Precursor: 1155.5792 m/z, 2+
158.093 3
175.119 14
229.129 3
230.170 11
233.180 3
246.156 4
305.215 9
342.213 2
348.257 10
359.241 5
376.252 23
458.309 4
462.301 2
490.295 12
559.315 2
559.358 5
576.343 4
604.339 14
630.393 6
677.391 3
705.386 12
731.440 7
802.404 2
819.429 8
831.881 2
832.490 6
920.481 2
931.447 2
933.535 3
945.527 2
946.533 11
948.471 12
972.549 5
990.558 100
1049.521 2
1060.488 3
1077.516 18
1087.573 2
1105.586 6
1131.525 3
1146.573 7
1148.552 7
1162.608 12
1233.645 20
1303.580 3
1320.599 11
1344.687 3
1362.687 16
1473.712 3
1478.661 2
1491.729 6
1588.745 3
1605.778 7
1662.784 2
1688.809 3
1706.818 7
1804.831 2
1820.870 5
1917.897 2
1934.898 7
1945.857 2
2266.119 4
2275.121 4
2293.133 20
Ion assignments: 175.119 = y1 +R | 246.156 = y2 +A | 359.241 = y3 +L | 458.309 = y4 +V | 559.358 = y5 +T | 630.393 = y6 +A | 731.440 = y7 +T | 832.490 = y8 +T | 933.535 = y9 +T | 990.558 = y10 +G | 1105.586 = y11 +D | 1162.608 = y12 +G | 1233.645 = y13 +A | 1362.687 = y14 +E | 1491.729 = y15 +E | 1605.778 = y16 +N | 1706.818 = y17 +T | 1820.870 = y18 +N | 1934.898 = y19 +N | 376.252 = b1 +(tmtpro)-A | 490.295 = b2 +N | 604.339 = b3 +N | 705.386 = b4 +T | 819.429 = b5 +N | 948.471 = b6 +E | 1077.516 = b7 +E | 1148.552 = b8 +A | 1320.599 = b10 +GD | 1478.661 = b12 +GT | 158.093 = y1-NH3 | 229.129 = y2-NH3 | 342.213 = y3-NH3 | 972.549 = y10-H2O | 1087.573 = y11-H2O | 1344.687 = y14-H2O | 1473.712 = y15-H2O | 1588.745 = y16-NH3 | 1688.809 = y17-H2O | 1917.897 = y19-NH3 | 802.404 = b5-NH3 | 931.447 = b6-NH3 | 1060.488 = b7-NH3 | 1131.525 = b8-NH3 | 1303.580 = b10-NH3 | 348.257 = a1 | 462.301 = a2 | 576.343 = a3 | 677.391 = a4 | 920.481 = a6 | 1049.521 = a7 | 1146.573 = precursor-H2O 2+ | 305.215 = whole tag
Putative peptide: (tmtpro)-ANNTNEEAGDGTTTATVLAR, 0.99
Formula: C87[13C]7H157N27[15N]2O38
Theoretical neutral mass: 2309.1420 Da
Matched intensity: 87%
Backbone bonds with an ion: 19 of 19
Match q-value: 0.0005
Protein match: 60 kDa heat shock protein, mitochondrial (Hspd1, P63038)
Position in protein: 102-121
Protein's organism: Mus musculus
Stretches of unproven order: none

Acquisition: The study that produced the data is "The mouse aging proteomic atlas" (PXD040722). Sample species: Mus musculus. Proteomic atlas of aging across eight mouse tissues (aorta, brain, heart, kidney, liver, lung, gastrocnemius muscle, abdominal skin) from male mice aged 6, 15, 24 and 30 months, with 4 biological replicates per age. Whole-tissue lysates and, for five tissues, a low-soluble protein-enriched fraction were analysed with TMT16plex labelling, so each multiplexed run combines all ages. Sample conditions: strain: C57BL/6J; genotype: wild type; mixed in run: ages 6, 15, 24 and 30 months. Digested with trypsin. The instrument was Orbitrap Fusion Lumos.